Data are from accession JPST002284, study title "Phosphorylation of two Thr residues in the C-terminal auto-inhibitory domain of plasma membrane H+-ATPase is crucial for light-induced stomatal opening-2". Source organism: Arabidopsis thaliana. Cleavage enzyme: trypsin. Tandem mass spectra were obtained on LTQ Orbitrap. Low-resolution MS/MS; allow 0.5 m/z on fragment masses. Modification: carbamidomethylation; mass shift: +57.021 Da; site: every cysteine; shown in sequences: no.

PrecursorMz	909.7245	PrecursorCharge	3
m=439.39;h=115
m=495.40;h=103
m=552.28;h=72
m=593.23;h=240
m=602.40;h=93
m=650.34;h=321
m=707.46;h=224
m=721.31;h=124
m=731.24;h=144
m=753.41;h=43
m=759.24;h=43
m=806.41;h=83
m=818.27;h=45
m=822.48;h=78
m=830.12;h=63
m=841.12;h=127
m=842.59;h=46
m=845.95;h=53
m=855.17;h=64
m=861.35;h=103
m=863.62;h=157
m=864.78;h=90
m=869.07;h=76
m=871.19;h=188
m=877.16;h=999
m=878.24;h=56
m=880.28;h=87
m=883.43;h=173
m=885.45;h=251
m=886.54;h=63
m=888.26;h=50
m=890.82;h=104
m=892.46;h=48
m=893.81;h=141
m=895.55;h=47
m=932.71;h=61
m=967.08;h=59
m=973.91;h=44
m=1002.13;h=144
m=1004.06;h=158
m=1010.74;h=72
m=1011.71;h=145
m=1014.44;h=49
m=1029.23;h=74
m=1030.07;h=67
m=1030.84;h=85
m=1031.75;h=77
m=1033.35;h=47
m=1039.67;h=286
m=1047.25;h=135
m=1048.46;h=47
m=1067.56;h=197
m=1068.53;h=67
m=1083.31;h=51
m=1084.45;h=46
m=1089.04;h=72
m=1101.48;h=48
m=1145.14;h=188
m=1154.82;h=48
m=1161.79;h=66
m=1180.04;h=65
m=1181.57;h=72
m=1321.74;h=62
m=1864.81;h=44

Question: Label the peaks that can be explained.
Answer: y3 +S(+79.97)PR (439.39), y5 +PG (593.23), y6 +G (650.34), y7 +G (707.46), y8 +V (806.41), y9 +G (863.62), y11 +FG (1067.56), y17 2+ (841.12), y21 2+ (1004.06), b6 (721.31), b7 +P (818.27), b10 +ASA (1047.25), b14 2+ (731.24), b18 (1864.81), b21 2+ +GVG (1039.67), b24 2+ +GPG (1145.14), y6-H3PO4 (552.28), y10-H3PO4 (822.48), y19-H3PO4 2+ (871.19), b17-H2O 2+ (895.55), b20-H2O 2+ (1002.13), b21-H2O 2+ (1030.84), a8 (861.35), y5-H3PO4 or b4 (495.40), p-H3PO4 3+ (877.16), y9 M+1 (864.78)

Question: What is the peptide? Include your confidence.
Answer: AQNT(+79.97)PEPASAPANMLSFGGVGGPGS(+79.97)PR
Estimated confidence: firm

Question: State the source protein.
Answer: AT-hook motif nuclear-localized protein 13 (AHL13, Q940I0), residues 352 to 378; number of other genes with the same peptide: 2.

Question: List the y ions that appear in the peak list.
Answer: y3, y5, y6, y7, y8, y9, y11, y17 and y21.